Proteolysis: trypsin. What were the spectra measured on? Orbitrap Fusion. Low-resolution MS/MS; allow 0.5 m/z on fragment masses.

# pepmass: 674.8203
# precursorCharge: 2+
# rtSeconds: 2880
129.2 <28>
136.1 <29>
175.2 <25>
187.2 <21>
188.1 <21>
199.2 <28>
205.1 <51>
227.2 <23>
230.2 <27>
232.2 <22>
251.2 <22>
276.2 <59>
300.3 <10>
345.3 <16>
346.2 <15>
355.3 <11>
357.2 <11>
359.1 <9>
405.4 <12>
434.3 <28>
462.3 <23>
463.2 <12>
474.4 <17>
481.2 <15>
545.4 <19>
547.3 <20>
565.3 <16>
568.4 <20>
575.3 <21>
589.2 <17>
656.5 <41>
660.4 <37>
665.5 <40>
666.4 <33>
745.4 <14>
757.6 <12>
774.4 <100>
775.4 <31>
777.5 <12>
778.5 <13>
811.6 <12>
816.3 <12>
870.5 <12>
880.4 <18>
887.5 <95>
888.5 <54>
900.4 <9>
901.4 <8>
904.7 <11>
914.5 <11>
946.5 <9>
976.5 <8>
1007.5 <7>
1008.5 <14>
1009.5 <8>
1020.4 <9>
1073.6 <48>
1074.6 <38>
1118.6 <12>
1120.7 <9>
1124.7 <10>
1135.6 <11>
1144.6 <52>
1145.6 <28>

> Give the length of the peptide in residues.
It contains 12 residues.

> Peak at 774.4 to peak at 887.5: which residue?
The separation is 113.1, consistent with leucine or isoleucine (L/I) at residue mass 113.1.

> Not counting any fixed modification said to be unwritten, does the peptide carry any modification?
Yes. To report: oxidation on M2.

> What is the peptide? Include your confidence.
GM[Oxidation]AWLNGEEIGR, near certain, 99%

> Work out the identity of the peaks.
  175.2 y1
  205.1 b2
  232.2 y2
  276.2 b3
  345.3 y3
  434.3 a4
  462.3 b4
  474.4 y4
  547.3 a5
  575.3 b5
  660.4 y6
  665.5 precursor-H2O 2+
  774.4 y7
  775.4 y7 M+1
  870.5 y8-NH3
  887.5 y8
  888.5 y8 M+1
  976.5 a9
  1073.6 y9
  1074.6 y9 M+1
  1144.6 y10
  1145.6 y10 M+1

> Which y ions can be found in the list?
y1, y2, y3, y4, y6, y7, y8, y9 and y10.

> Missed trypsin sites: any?
No.

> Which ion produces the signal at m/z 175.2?
m/z 175.2 is y1: the last residue (R), charge 1+.